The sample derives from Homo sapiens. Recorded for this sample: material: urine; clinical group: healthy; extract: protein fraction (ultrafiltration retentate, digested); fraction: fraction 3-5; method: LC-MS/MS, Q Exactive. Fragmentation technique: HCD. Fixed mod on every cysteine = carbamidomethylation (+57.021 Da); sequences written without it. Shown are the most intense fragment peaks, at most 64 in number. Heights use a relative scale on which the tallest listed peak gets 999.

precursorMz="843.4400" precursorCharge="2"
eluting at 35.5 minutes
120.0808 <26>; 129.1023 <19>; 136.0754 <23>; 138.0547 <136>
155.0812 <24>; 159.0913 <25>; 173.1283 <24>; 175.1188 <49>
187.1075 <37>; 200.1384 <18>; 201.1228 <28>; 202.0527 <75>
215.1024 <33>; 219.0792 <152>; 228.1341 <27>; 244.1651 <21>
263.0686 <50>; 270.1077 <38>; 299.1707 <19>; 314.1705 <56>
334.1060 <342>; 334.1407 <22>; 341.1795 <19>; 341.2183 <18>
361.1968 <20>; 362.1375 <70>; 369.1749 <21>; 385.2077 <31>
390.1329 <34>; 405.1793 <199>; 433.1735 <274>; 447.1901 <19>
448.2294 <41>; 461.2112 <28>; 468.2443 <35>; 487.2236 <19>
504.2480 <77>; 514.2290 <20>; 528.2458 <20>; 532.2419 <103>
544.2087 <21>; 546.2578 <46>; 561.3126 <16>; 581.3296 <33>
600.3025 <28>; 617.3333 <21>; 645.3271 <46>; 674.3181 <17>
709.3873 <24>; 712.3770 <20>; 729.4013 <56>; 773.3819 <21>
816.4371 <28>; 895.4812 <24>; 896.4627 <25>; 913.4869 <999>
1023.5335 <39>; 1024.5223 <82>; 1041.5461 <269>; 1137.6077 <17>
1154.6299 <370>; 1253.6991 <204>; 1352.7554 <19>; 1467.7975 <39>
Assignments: 913.49 y8, 1154.63 y10, 334.11 b3, 433.17 b4, 1041.55 y9, 1253.70 y11, 405.18 a4, 219.08 b2, 532.24 b5, 1024.52 y9-NH3, 504.25 a5, 362.14 int M(+15.99)DV, 729.40 y6, 314.17 int DVV, 263.07 int M(+15.99)D, 175.12 y1, 645.33 b6, 448.23 y3, 1023.53 y9-H2O, 1467.80 y13, 270.11 b3-CH4SO, 187.11 int DV-CO, 468.24 b5-CH4SO, 581.33 b6-CH4SO, 215.10 int DV, 201.12 int LS, 816.44 y7, 896.46 y8-NH3, 159.09 imm. W, 155.08 b2-CH4SO, 709.39 b7-CH4SO, 895.48 y8-H2O, 173.13 int LS-CO, 773.38 b7, 617.33 a6, 369.17 b4-CH4SO, 361.20 y2, 712.38 y6-NH3, 514.23 b5-H2O, 1352.76 y12, 341.22 int VLQ, 1137.61 y10-NH3, 561.31 y4
Top hit: AM(+15.99)DVVLQPSPALSWR
Probability: 99%
Competing matches: none close
Elemental formula: C75H120N20O22S
Mass error: +2.8 ppm
Backbone bonds with an ion: 12 of 14
Source protein: Lysosomal alpha-glucosidase (GAA, P10253)
Protein positions: 317-331
Protein's organism: Homo sapiens